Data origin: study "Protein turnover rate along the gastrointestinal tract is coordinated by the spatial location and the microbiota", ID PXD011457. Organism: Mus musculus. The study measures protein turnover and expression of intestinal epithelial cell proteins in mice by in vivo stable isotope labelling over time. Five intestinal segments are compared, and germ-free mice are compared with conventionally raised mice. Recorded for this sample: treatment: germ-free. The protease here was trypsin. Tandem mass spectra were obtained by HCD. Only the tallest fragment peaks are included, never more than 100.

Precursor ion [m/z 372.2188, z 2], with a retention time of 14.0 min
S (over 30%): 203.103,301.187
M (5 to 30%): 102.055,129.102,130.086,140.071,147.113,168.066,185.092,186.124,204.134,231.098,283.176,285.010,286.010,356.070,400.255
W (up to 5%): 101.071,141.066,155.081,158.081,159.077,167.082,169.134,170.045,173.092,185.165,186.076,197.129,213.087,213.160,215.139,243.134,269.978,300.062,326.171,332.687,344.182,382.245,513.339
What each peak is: {"102.055": "imm. E", "129.102": "y1-H2O", "130.086": "y1-NH3", "147.113": "y1", "155.081": "int(PG)", "169.134": "int(VP-CO)", "185.165": "int(IV-CO)", "186.124": "y2-H2O", "197.129": "int(VP)", "203.103": "a2", "204.134": "y2", "213.087": "b2-H2O", "213.160": "int(IV)", "215.139": "int(EI-CO)", "231.098": "b2", "243.134": "int(EI)", "283.176": "y3-H2O", "301.187": "y3", "326.171": "b3-H2O", "344.182": "b3", "382.245": "y4-H2O", "400.255": "y4", "513.339": "y5"}
Top hit: TEIVPGK, probability 0.99
PTMs: none; Theoretical neutral mass: 742.4225 Da; Precursor error: +0.7 ppm; Intensity explained: 72%; Backbone bonds with an ion: 5 of 6; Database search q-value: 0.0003; Measured neutral mass: 742.423 Da